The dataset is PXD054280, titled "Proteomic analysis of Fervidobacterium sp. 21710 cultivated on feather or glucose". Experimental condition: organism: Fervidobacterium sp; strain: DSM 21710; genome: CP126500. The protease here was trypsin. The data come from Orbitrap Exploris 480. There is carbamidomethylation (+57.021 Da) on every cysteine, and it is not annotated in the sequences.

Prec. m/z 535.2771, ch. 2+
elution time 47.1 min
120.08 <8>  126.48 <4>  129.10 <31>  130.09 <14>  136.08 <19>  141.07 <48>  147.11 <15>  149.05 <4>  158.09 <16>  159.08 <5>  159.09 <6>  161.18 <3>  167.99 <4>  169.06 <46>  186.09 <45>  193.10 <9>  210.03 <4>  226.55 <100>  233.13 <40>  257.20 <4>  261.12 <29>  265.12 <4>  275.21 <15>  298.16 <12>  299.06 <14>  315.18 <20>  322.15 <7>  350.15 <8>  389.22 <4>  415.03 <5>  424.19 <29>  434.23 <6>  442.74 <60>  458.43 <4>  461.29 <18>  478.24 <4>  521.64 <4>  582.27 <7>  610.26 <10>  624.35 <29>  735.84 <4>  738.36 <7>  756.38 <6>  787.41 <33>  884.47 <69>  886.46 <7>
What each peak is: y1-H2O at 129.10, y1-NH3 at 130.09, Y immonium at 136.08, y1 at 147.11, a2 at 158.09, W immonium at 159.09, b2-NH3 at 169.06, b2 at 186.09, int PY-CO at 233.13, y2-H2O at 257.20, int PY at 261.12, y2 at 275.21, int WK at 315.18, int YW-CO at 322.15, int YW at 350.15, int PYY at 424.19, y6-NH3^2+ at 434.23, y6^2+ at 442.74, y3 at 461.29, int YWK at 478.24, int PYYW at 610.26, y4 at 624.35, int PYYWK at 738.36, y5 at 787.41, y6 at 884.47
Matches:
1) ANPYYWKK 99%
PTMs: none | Theoretical neutral mass: 1068.5393 Da | Intensity explained: 69% | Precursor neutral mass: 1068.540 Da | Specificity: one end was not made by the enzyme | Order not fixed by the main ion series: A1-N2